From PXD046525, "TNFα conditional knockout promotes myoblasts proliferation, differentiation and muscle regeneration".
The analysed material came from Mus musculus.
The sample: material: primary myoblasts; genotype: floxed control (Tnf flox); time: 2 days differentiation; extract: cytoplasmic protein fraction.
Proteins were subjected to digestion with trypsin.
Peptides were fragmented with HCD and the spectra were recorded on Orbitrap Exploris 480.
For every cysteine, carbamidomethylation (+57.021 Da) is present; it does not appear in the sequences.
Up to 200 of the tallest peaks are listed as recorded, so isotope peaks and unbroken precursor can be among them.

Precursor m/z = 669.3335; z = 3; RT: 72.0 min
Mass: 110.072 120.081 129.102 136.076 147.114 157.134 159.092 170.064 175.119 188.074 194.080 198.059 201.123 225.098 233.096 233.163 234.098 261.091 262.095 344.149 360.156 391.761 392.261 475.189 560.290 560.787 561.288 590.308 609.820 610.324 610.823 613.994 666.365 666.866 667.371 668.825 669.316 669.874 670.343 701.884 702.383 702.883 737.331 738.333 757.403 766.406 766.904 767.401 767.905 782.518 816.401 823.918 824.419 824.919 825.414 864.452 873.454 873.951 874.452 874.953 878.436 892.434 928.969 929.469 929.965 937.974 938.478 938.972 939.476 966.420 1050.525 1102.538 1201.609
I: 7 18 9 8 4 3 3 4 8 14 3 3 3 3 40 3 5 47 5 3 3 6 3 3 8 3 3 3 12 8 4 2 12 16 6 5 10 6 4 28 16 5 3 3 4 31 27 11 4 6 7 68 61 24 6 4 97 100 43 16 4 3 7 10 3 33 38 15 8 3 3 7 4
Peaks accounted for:
175.119 y1
590.308 y4
816.401 y6
560.290 y8^2
609.820 y9^2
666.365 y10^2
701.884 y11^2
766.406 y12^2
823.918 y13^2
873.454 y14^2
937.974 y15^2
261.091 b2
360.156 b3
475.189 b4
1102.538 y8-NH3
1201.609 y9-NH3
757.403 y12-H2O^2
864.452 y14-H2O^2
928.969 y15-H2O^2
929.469 y15-NH3^2
233.096 a2
120.081 imm F
159.092 imm W
234.098 a2 13C
262.095 b2 13C
560.787 y8^2 13C
561.288 y8^2 13C2
610.324 y9^2 13C
610.823 y9^2 13C2
666.866 y10^2 13C
667.371 y10^2 13C2
702.383 y11^2 13C
702.883 y11^2 13C2
766.904 y12^2 13C
767.401 y12^2 13C2
767.905 y12^2 13C3
824.419 y13^2 13C
824.919 y13^2 13C2
825.414 y13^2 13C3
873.951 y14^2 13C
874.452 y14^2 13C2
874.953 y14^2 13C3
929.965 y15-NH3^2 13C
938.478 y15^2 13C
938.972 y15^2 13C2
939.476 y15^2 13C3
Ranked matches:
1) MEVDEALVFRPEWTQR	99%
Modifications: none | Formula: C89H136N24O27S | Calculated monoisotopic mass: 2004.9727 Da | Mass error: +3.0 ppm | Share of listed intensity explained: 87% | Backbone bonds with an ion: 11 of 15 | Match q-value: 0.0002 | Source protein: EPM2A-interacting protein 1 (Epm2aip1, Q8VEH5) | Residues: 10-25 | Protein's organism: Mus musculus | Neutral mass: 2004.979 Da | Stretches of unproven order: F9-R10, P11-E12, W13-Q15